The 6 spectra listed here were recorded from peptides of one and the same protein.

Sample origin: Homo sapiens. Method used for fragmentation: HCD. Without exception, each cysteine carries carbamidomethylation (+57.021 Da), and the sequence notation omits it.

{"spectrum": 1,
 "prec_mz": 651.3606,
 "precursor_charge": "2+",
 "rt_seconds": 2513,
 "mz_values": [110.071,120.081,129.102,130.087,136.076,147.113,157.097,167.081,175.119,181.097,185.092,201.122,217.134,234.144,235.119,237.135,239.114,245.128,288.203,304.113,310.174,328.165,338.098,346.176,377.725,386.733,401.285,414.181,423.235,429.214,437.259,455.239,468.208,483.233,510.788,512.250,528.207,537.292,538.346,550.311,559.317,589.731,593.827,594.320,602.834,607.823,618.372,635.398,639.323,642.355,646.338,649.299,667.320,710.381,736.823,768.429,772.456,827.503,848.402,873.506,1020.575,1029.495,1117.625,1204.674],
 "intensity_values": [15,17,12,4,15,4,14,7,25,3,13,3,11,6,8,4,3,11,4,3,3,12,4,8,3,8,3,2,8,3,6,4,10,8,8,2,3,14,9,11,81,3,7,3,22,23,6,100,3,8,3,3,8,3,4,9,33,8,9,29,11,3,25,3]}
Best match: PSPFTHPHLLR
Certainty: 0.99
Matched peaks:
- imm H, 110.071
- imm F, 120.081
- a2, 157.097
- b2-18, 167.081
- y1, 175.119
- b2, 185.092
- int(PF-28), 217.134
- int(HP), 235.119
- int(TH), 239.114
- int(PF), 245.128
- y2, 288.203
- int(PFT-18), 328.165
- int(PFT), 346.176
- y6(2+), 386.733
- y3, 401.285
- b4, 429.214
- y7(2+), 437.259
- int(PFTH), 483.233
- y8(2+), 510.788
- b5-18, 512.250
- y4, 538.346
- y9-18(2+), 550.311
- y9(2+), 559.317
- y10-18(2+), 593.827
- y10-17(2+), 594.320
- y10(2+), 602.834
- y5-17, 618.372
- y5, 635.398
- a6, 639.323
- precursor-18(2+), 642.355
- b6, 667.320
- y6, 772.456
- y7, 873.506
- y8, 1020.575
- y9, 1117.625

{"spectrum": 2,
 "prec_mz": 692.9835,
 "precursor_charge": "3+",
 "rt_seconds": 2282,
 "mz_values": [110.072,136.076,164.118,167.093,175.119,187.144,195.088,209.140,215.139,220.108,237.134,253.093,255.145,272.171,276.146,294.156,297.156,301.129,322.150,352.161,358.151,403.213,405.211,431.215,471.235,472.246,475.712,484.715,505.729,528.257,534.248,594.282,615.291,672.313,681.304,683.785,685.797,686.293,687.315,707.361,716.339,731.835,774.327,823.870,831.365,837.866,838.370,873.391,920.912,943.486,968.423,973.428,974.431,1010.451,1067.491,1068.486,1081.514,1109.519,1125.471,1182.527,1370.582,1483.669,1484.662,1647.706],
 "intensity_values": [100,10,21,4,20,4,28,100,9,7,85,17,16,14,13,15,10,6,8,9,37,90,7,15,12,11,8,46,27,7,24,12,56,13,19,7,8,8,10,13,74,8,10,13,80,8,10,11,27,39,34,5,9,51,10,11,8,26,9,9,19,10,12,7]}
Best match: HVGHYLGMDVHDTPDMPR
Certainty: 0.99
Matched peaks:
- imm H, 110.072
- imm Y, 136.076
- int(GH-28), 167.093
- y1, 175.119
- int(GH), 195.088
- a2, 209.140
- b2, 237.134
- int(HD), 253.093
- y2-17, 255.145
- y2, 272.171
- b3-18, 276.146
- b3, 294.156
- int(HY), 301.129
- int(DVH), 352.161
- int(GHY), 358.151
- y3, 403.213
- b4, 431.215
- int(GHYL), 471.235
- y8-18(2+), 475.712
- y8(2+), 484.715
- b9(2+), 505.729
- y9(2+), 534.248
- b5, 594.282
- y5, 615.291
- b12(2+), 681.304
- y12(2+), 685.797
- y12(2+) iso1, 686.293
- precursor-17(3+), 687.315
- b6, 707.361
- y6, 716.339
- b13(2+), 731.835
- y14(2+), 823.870
- y7, 831.365
- b15(2+), 837.866
- b15(2+) iso1, 838.370
- y16(2+), 920.912
- y8, 968.423
- b9, 1010.451
- y9, 1067.491
- y9 iso1, 1068.486
- b10, 1109.519
- y10, 1182.527
- y12, 1370.582
- y13, 1483.669
- y13 iso1, 1484.662

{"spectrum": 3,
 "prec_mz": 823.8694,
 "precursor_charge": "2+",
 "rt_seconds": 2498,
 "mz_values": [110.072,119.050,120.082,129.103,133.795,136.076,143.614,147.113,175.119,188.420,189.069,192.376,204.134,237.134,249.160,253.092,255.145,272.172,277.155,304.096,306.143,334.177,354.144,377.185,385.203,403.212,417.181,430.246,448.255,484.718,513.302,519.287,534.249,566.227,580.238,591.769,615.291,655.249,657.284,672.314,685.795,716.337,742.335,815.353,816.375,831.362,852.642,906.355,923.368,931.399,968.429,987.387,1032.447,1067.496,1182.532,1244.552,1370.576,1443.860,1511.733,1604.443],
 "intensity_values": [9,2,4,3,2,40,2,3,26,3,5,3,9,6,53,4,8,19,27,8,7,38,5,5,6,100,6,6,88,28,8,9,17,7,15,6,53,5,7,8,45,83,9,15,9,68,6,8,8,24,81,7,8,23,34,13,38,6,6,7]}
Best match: YLGMDVHDTPDMPR
Certainty: 0.99
Matched peaks:
- imm H, 110.072
- imm Y, 136.076
- y1, 175.119
- int(GM), 189.069
- int(VH), 237.134
- a2, 249.160
- int(HD), 253.092
- y2-17, 255.145
- y2, 272.172
- b2, 277.155
- int(GMD), 304.096
- b3, 334.177
- y3-18, 385.203
- y3, 403.212
- int(LGMD), 417.181
- y8(2+), 484.718
- y9(2+), 534.249
- b5, 580.238
- y10(2+), 591.769
- y5, 615.291
- y11(2+), 657.284
- y12(2+), 685.795
- y6, 716.337
- y13(2+), 742.335
- precursor-17(2+), 815.353
- b7, 816.375
- y7, 831.362
- b8, 931.399
- y8, 968.429
- b9, 1032.447
- y9, 1067.496
- y10, 1182.532
- y12, 1370.576

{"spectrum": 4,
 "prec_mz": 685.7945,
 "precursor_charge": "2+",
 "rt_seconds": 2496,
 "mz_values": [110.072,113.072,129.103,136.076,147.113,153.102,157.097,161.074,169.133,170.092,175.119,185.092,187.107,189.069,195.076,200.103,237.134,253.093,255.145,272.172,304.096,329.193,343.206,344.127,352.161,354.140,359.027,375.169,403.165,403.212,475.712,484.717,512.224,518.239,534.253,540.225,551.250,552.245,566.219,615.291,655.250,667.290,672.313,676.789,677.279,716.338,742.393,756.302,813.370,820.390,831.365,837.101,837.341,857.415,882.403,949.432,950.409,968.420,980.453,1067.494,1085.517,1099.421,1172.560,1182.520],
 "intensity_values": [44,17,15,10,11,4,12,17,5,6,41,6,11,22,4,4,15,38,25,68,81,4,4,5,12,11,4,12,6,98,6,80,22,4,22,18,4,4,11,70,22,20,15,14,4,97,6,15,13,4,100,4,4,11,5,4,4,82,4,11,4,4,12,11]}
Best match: GMDVHDTPDMPR
Certainty: 0.99
Matched peaks:
- imm H, 110.072
- a2, 161.074
- y1, 175.119
- b2, 189.069
- int(VH), 237.134
- int(HD), 253.093
- y2-17, 255.145
- y2, 272.172
- b3, 304.096
- int(PDM), 344.127
- int(DVH), 352.161
- int(HDT), 354.140
- a4, 375.169
- b4, 403.165
- y3, 403.212
- y8-18(2+), 475.712
- y8(2+), 484.717
- y4, 518.239
- y9(2+), 534.253
- b5, 540.225
- y5, 615.291
- b6, 655.250
- precursor-18(2+), 676.789
- precursor-17(2+), 677.279
- y6, 716.338
- b7, 756.302
- y7, 831.365
- y8-18, 950.409
- y8, 968.420
- y9, 1067.494
- b10, 1099.421
- y10, 1182.520

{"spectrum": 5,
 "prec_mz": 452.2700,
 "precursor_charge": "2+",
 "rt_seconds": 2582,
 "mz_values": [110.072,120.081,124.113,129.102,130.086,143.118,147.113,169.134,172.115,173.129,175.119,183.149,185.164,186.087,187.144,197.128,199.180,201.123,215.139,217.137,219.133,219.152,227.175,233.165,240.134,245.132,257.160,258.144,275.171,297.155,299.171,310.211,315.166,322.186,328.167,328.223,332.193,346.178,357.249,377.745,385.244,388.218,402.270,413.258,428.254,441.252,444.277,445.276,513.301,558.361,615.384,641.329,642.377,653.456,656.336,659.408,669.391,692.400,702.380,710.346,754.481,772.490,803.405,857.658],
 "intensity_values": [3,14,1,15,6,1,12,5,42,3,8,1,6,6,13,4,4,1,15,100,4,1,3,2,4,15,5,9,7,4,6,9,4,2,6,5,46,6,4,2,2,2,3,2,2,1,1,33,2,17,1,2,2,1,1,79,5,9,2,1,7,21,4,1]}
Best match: MLTLIGQK
Certainty: 0.99
Matched peaks:
- y1-18, 129.102
- y1-17, 130.086
- y1, 147.113
- int(GQ), 186.087
- int(LT-28), 187.144
- int(LT-18), 197.128
- int(LI-28), 199.180
- int(LT), 215.139
- a2, 217.137
- int(LI), 227.175
- b2, 245.132
- y2-18, 257.160
- y2-17, 258.144
- y2, 275.171
- int(IGQ), 299.171
- int(LTL-18), 310.211
- y3-17, 315.166
- b3-18, 328.167
- int(LTL), 328.223
- y3, 332.193
- b3, 346.178
- y7-18(2+), 377.745
- int(TLIG), 385.244
- y4-17, 428.254
- b4-18, 441.252
- y4, 445.276
- y5, 558.361
- y6-17, 642.377
- y6, 659.408
- y7-18, 754.481
- y7, 772.490

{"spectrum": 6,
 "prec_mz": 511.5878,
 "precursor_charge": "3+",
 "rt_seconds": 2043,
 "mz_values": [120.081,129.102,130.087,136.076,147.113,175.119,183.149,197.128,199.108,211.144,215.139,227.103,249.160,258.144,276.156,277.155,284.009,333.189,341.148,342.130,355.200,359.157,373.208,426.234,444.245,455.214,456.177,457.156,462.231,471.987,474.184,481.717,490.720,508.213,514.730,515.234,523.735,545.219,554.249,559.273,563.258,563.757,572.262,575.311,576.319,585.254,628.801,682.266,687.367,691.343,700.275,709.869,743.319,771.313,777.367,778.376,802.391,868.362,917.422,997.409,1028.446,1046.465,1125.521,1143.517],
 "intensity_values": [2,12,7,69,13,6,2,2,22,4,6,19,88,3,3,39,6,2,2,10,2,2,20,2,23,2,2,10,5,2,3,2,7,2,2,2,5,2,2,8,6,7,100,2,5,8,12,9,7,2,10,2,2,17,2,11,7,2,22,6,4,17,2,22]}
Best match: IYIPEDDKDAPEK
Certainty: 0.99
Matched peaks:
- y1-18, 129.102
- y1-17, 130.087
- imm Y, 136.076
- y1, 147.113
- int(IP-28), 183.149
- int(PE-28), 199.108
- int(IP), 211.144
- int(PE), 227.103
- a2, 249.160
- y2-18, 258.144
- y2, 276.156
- b2, 277.155
- int(PED), 342.130
- y3-18, 355.200
- int(DDK), 359.157
- y3, 373.208
- y4-18, 426.234
- y4, 444.245
- int(IPED), 455.214
- int(PEDD), 457.156
- int(DDKD), 474.184
- y9-18(2+), 514.730
- y9-18(2+) iso1, 515.234
- y9(2+), 523.735
- y5, 559.273
- y10-18(2+), 563.258
- y10-18(2+) iso1, 563.757
- y10(2+), 572.262
- int(PEDDK), 585.254
- y11(2+), 628.801
- y6, 687.367
- int(PEDDKD), 700.275
- y7, 802.391
- y8, 917.422
- y9-18, 1028.446
- y9, 1046.465
- y10, 1143.517

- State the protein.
  Xaa-Pro aminopeptidase 3 (XPNPEP3, Q9NQH7).

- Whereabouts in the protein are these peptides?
  PSPFTHPHLLR (49-59), MLTLIGQK (388-395), HVGHYLGMDVHDTPDMPR (421-438), YLGMDVHDTPDMPR (425-438), GMDVHDTPDMPR (427-438), IYIPEDDKDAPEK (454-466).

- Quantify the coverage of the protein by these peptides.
  The peptides include 50 of the 507 residues of the protein (10%).